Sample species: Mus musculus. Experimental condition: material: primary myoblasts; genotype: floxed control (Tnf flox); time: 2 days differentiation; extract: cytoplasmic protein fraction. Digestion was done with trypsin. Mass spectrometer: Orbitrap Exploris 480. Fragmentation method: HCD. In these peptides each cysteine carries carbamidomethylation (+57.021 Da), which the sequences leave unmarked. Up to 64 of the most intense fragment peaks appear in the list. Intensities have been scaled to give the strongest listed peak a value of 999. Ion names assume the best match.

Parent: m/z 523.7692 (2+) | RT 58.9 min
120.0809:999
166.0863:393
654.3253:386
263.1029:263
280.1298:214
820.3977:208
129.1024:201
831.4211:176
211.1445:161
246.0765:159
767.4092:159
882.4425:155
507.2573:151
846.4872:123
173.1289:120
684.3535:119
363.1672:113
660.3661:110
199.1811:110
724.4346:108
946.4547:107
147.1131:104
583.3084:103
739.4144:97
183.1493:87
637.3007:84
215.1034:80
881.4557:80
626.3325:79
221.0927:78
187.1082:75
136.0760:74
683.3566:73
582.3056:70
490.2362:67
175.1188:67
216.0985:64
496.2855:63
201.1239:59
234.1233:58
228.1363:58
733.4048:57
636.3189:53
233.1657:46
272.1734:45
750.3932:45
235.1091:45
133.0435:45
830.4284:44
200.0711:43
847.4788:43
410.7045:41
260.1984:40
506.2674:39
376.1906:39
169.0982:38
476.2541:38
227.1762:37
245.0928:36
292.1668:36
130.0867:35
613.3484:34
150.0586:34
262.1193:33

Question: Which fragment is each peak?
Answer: 166.0863 y1+, 280.1298 y2+, 292.1668 b2+, 507.2573 b4+, 654.3253 b5+, 767.4092 b6+, 881.4557 b7+, 262.1193 y2-H2O+, 263.1029 y2-NH3+, 376.1906 y3-NH3+, 490.2362 b4-NH3+, 636.3189 b5-H2O+, 637.3007 b5-NH3+, 626.3325 a5+, 739.4144 a6+, 216.0985 int SQ, 228.1363 int IN, 363.1672 int SQF, 476.2541 int SQFI, 120.0809 immonium F, 136.0760 immonium Y

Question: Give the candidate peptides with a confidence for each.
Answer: KYSQFINF
Confidence in the match: 99%
Next best: nothing close